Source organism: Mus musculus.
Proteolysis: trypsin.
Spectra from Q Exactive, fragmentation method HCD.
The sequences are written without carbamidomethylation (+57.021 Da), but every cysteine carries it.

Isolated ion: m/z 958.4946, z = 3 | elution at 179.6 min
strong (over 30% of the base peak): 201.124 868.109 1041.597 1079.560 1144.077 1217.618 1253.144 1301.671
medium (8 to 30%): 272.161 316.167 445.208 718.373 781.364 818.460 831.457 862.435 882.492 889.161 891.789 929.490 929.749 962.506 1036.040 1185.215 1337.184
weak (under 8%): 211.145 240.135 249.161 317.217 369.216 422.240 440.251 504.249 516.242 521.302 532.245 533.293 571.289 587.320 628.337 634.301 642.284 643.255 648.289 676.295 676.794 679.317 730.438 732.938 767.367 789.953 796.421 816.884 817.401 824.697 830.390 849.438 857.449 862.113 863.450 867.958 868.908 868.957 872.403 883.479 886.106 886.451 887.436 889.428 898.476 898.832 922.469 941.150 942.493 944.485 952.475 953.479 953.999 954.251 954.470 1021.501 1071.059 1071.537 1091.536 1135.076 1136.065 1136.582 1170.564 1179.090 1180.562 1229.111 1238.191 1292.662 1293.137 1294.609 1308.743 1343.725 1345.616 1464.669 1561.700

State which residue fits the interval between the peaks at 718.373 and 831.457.
The gap comes to 113.084. The residue that fits is leucine or isoleucine (L/I), residue mass 113.084.

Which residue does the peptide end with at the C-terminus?
Lysine, i.e. K.

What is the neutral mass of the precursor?
With 1.00728 as the proton mass, (m/z − 1.00728) × 3 = 2872.462 Da.

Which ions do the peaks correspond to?
b2 (201.124) | int PL (211.145) | int APA (240.135) | b3 (272.161) | int PAF (316.167) | y3 (317.217) | b4 (369.216) | b5-H2O (422.240) | b5 (440.251) | int PAFE (445.208) | y10++ (521.302) | int PAFES (532.245) | y5 (533.293) | b6 (587.320) | y7 (718.373) | y14++ (732.938) | y15++ (789.953) | y16++ (818.460) | y8 (831.457) | y24+++ (868.109) | y17++ (882.492) | y25+++ (891.789) | y18-NH3++ (953.999) | y18++ (962.506) | y19++ (1036.040) | y10 (1041.597) | y20-NH3++ (1071.059) | y20++ (1079.560) | y21-H2O++ (1135.076) | y21++ (1144.077) | y22++ (1217.618) | y23++ (1253.144) | y24-H2O++ (1292.662) | y24-NH3++ (1293.137) | y24++ (1301.671) | y13 (1308.743) | y25++ (1337.184)

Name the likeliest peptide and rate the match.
{"SLAPAFESFCQGNRGPLPLLGQSEAVK": "confident"}